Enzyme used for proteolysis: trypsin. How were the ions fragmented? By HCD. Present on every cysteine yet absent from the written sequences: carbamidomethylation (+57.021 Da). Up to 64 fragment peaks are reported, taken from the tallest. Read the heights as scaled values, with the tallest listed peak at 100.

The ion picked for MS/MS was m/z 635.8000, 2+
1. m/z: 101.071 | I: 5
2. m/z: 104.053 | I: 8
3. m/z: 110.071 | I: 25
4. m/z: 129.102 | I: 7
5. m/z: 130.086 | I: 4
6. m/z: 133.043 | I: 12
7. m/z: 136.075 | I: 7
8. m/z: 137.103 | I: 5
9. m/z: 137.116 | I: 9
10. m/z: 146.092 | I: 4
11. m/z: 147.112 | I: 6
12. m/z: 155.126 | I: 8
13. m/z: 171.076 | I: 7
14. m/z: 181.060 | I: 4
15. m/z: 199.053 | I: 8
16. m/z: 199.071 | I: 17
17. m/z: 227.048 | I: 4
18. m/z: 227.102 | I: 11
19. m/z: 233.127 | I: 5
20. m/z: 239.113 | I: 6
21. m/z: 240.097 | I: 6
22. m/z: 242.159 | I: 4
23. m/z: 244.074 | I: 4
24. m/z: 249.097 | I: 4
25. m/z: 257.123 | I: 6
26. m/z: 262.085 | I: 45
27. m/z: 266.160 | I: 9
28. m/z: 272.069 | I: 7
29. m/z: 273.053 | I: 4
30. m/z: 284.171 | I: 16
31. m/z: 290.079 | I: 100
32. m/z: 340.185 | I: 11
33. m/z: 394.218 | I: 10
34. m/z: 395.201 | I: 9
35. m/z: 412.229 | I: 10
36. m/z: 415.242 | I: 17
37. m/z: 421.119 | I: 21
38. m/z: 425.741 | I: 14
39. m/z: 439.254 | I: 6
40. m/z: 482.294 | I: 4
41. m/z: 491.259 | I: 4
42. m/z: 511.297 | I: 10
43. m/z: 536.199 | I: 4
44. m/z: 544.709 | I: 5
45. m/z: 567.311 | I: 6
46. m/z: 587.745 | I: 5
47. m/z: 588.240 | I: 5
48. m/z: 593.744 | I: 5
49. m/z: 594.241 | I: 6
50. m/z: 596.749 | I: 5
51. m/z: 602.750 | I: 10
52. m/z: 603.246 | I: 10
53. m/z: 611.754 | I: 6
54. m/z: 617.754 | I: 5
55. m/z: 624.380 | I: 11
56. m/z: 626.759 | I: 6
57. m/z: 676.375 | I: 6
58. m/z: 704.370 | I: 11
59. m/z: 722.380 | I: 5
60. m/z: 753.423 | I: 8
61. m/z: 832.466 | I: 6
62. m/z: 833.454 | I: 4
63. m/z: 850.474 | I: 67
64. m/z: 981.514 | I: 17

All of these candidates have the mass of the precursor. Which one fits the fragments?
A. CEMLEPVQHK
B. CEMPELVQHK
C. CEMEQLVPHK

B, that is, CEMPELVQHK. The counts of b and y ions that match are 10 for A, 12 for B and 8 for C.

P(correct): 0.99
Fragment annotation: 290.079 b(2), 850.474 y(7), 262.085 a(2), 110.071 immonium H, 421.119 b(3), 981.514 y(8), 284.171 y(2), 425.741 y(7) 2+, 133.043 a(1), 340.185 PEL internal, 704.370 PELVQH internal, 624.380 y(5), 227.102 PE internal, 394.218 y(3)-H2O, 412.229 y(3), 511.297 y(4), 266.160 y(2)-H2O, 395.201 y(3)-NH3, 753.423 y(6), 104.053 immonium M, 272.069 b(2)-H2O, 129.102 y(1)-H2O, 439.254 PELV internal, 567.311 PELVQ internal, 147.112 y(1), 832.466 y(7)-H2O, 101.071 immonium Q, 833.454 y(7)-NH3, 130.086 y(1)-NH3, 491.259 y(8) 2+